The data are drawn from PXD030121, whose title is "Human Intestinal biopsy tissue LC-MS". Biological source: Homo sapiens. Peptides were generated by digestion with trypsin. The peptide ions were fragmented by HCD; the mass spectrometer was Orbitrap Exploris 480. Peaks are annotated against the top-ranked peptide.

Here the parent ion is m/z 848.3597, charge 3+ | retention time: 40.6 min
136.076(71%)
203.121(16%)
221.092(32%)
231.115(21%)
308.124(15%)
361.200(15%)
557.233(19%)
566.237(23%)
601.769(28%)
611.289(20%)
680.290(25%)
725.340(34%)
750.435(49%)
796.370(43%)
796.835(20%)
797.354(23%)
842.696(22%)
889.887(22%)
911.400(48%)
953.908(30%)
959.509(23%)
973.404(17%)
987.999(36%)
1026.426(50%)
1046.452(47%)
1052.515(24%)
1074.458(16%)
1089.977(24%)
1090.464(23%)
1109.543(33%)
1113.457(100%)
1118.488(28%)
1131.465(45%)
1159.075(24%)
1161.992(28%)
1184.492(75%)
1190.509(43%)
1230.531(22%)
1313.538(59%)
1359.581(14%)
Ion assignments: -
Assignment: unassigned